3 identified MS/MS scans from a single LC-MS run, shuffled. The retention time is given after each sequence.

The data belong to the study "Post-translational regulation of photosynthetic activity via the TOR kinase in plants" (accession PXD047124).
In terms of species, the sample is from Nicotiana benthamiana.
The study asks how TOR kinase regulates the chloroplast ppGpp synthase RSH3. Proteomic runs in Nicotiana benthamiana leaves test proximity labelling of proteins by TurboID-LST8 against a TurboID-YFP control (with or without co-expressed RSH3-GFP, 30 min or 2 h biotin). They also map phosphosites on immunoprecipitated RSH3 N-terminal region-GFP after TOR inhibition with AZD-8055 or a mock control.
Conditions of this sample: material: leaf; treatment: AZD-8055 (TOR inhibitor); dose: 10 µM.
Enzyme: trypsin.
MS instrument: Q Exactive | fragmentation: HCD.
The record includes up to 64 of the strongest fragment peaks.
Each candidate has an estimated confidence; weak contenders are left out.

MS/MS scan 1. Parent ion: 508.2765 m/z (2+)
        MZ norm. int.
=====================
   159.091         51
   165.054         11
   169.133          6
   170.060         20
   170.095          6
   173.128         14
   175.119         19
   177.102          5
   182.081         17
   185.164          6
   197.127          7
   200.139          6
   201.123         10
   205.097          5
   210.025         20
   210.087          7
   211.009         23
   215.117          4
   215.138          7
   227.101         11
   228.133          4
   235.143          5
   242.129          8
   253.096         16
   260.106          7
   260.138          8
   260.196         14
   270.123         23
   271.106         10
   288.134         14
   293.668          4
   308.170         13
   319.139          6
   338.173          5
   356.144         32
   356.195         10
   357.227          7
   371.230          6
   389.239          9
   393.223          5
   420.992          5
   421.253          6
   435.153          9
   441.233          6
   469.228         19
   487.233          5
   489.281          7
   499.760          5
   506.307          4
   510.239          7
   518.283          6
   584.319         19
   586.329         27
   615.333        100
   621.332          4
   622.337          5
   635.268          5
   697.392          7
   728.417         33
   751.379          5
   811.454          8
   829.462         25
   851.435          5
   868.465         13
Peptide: WTIPEELK
Confidence: confident, 99%
Fragment matches:
| m/z | ion |
|---|---|
| 615.33 | y5 |
| 159.09 | imm W |
| 728.42 | y6 |
| 356.14 | internal PEE |
| 829.46 | y7 |
| 270.12 | b2-H2O |
| 469.23 | internal IPEE |
| 288.13 | b2 |
| 260.20 | y2 |
| 308.17 | y5 2+ |
| 227.10 | internal PE |
| 356.20 | y6-NH3 2+ |
| 389.24 | y3 |
| 260.14 | a2 |
| 811.45 | y7-H2O |
| 215.14 | internal TI |
| 197.13 | internal TI-H2O |
| 371.23 | y3-H2O |
| 518.28 | y4 |
| 441.23 | internal TIPE |
| 499.76 | prec-NH3 2+ |
| 851.44 | b7-H2O |
Elution time: 29.8 minutes

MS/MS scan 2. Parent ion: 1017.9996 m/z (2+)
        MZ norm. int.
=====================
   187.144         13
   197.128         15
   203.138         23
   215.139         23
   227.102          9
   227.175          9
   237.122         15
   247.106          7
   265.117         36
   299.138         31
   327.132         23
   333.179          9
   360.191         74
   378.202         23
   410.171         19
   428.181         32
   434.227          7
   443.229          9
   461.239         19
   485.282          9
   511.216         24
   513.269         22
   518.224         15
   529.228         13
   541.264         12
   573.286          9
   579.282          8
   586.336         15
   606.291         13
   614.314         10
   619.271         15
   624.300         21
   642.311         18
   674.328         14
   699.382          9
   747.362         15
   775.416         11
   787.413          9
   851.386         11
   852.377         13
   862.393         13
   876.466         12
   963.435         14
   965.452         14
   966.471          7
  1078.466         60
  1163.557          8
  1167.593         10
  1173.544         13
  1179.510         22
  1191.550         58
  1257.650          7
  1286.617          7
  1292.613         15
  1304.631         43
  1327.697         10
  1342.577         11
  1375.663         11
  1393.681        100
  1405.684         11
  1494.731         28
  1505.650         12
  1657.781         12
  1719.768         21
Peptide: LTYYTPEYQTKDTDILA
Confidence: confident, 99%
Fragment matches:
| m/z | ion |
|---|---|
| 1393.68 | y12 |
| 360.19 | b3-H2O |
| 428.18 | internal TYY |
| 1494.73 | y13 |
| 215.14 | b2 |
| 203.14 | y2 |
| 378.20 | b3 |
| 513.27 | a4 |
| 624.30 | b5-H2O |
| 1719.77 | b14 |
| 410.17 | internal TYY-H2O |
| 642.31 | b5 |
| 747.36 | internal PEYQTK |
| 518.22 | internal PEYQ |
| 619.27 | internal PEYQT |
| 197.13 | b2-H2O |
| 529.23 | internal TYYT |
| 187.14 | a2 |
| 541.26 | b4 |
| 876.47 | y8 |
| 1657.78 | y14 |
| 775.42 | y7 |
| 851.39 | b14-H2O 2+ |
| 1375.66 | y12-H2O |
| 1167.59 | y10 |
| 614.31 | a5 |
Elution time: 33.7 minutes

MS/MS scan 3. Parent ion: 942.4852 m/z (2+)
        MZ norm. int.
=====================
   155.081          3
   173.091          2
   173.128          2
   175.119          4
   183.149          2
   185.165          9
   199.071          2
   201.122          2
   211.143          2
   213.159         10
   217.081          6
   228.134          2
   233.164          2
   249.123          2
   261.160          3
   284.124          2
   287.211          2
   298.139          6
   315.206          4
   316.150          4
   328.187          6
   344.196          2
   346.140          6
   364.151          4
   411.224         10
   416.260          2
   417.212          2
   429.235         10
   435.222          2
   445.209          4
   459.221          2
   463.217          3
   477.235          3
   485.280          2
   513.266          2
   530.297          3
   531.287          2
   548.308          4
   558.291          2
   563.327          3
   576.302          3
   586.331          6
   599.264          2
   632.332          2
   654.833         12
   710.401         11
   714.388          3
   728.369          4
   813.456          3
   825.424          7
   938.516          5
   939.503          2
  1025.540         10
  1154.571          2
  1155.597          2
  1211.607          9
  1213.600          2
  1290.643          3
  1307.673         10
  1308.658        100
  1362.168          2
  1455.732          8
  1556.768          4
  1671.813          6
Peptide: IVDTFPGQ[Deamidated]SIDFFGALR
Confidence: confident, 99%
Fragment matches:
| m/z | ion |
|---|---|
| 1308.66 | y12 |
| 654.83 | y12 2+ |
| 710.40 | y6 |
| 1025.54 | y9 |
| 213.16 | b2 |
| 411.22 | b4-H2O |
| 429.24 | b4 |
| 1211.61 | y11 |
| 185.17 | a2 |
| 1455.73 | y13 |
| 825.42 | y7 |
| 1671.81 | y15 |
| 346.14 | internal DTF-H2O |
| 298.14 | internal VDT-H2O |
| 217.08 | internal DT |
| 328.19 | b3 |
| 938.52 | y8 |
| 175.12 | y1 |
| 364.15 | internal DTF |
| 1556.77 | y14 |
| 728.37 | y13 2+ |
| 548.31 | a5 |
| 316.15 | internal VDT |
| 576.30 | b5 |
| 463.22 | internal VDTF |
| 1290.64 | y12-H2O |
| 155.08 | internal PG |
| 563.33 | y5 |
| 284.12 | internal PGQ[Deamidated] |
| 558.29 | b5-H2O |
| 416.26 | y4 |
| 1154.57 | y10 |
| 513.27 | y9 2+ |
| 249.12 | internal TF |
| 201.12 | internal SI |
| 199.07 | internal DT-H2O |
| 599.26 | internal PGQ[Deamidated]SID |
| 173.13 | internal SI-CO |
Elution time: 49.0 minutes